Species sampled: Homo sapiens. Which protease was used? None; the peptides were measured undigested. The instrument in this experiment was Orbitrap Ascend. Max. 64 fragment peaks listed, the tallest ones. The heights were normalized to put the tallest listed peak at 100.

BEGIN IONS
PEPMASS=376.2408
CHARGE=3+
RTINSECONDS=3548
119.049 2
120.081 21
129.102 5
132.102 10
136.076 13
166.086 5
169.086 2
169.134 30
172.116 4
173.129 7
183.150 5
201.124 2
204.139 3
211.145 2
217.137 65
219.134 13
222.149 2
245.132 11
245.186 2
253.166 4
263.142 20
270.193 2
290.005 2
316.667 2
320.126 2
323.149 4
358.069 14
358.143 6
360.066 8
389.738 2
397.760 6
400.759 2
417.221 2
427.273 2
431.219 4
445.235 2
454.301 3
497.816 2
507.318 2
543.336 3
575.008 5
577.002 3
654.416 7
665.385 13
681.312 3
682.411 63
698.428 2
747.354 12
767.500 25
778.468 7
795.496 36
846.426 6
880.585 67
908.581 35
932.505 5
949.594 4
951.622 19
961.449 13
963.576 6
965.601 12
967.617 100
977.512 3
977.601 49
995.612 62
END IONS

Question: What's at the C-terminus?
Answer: L/I, leucine or isoleucine.

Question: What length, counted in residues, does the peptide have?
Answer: 9 residues long.

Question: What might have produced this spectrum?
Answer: IRQQRLISI
Match probability: 98%

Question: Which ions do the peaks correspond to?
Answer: 967.617 [a8], 880.585 [a7], 682.411 [b5], 995.612 [b8], 977.601 [b8-H2O], 795.496 [b6], 908.581 [b7], 767.500 [a6], 665.385 [b5-NH3], 219.134 [y2], 132.102 [y1], 778.468 [b6-NH3], 654.416 [a5], 253.166 [b2-NH3], 507.318 [y8++], 389.738 [b6-NH3++], 201.124 [y2-H2O], 270.193 [b2]